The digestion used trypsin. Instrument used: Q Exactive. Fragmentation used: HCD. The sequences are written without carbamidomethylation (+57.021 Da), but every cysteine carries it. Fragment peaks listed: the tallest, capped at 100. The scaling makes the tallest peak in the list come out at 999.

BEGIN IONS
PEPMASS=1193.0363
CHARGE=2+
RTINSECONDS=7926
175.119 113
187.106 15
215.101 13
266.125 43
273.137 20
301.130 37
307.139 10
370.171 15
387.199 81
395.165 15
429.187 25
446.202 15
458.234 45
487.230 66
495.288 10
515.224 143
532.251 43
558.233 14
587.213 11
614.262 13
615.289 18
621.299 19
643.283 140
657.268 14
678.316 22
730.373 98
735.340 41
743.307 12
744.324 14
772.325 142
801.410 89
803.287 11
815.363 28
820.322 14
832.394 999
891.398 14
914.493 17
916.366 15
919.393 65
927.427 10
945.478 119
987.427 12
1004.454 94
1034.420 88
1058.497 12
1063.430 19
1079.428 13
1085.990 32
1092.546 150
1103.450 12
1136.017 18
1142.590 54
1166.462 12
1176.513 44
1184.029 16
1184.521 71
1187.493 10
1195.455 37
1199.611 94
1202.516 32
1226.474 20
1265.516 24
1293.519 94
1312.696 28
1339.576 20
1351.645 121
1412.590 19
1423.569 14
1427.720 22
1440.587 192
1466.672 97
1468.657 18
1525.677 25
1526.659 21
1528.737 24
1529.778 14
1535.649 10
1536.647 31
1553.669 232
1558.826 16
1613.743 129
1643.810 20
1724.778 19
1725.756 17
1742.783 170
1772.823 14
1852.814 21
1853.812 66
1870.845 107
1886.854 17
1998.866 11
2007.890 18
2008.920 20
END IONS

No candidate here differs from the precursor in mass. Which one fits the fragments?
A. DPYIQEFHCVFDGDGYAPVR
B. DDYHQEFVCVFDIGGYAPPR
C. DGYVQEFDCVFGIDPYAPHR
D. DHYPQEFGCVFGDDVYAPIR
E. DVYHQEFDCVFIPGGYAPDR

Which one? E, DVYHQEFDCVFIPGGYAPDR.

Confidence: very strong
Assignments: 175.12 (y1), 387.20 (y3), 458.23 (y4), 621.30 (y5), 678.32 (y6), 735.34 (y7), 832.39 (y8), 945.48 (y9), 1092.55 (y10), 1351.65 (y12), 1466.67 (y13), 1613.74 (y14), 1742.78 (y15), 1870.85 (y16), 2007.89 (y17), 1004.45 (y17(2+)), 1085.99 (y18(2+)), 215.10 (b2), 515.22 (b4), 643.28 (b5), 772.33 (b6), 919.39 (b7), 1034.42 (b8), 1293.52 (b10), 1440.59 (b11), 1553.67 (b12), 1998.87 (b17), 370.17 (y3-17), 815.36 (y8-17), 1724.78 (y15-18), 1725.76 (y15-17), 1853.81 (y16-17), 1423.57 (b11-17), 1535.65 (b12-18), 1536.65 (b12-17), 187.11 (a2), 487.23 (a4), 615.29 (a5), 891.40 (a7), 1265.52 (a10), 1412.59 (a11), 1525.68 (a12), 1184.03 (parent-18(2+)), 1184.52 (parent-17(2+)), 266.13 (internal HQ), 273.14 (internal YH-28), 301.13 (internal YH), 395.17 (internal HQE), 429.19 (internal YHQ), 446.20 (internal PGGYA), 558.23 (internal YHQE)
Looks chimeric with: VGDPMNEDTDLGPMIAPSELER [z=2] - 614.26 (b6), 730.37 (y6), 743.31 (b7), 801.41 (y7), 914.49 (y8), 1142.59 (y10), 1187.49 (b11), 1199.61 (y11), 1312.70 (y12), 1427.72 (y13)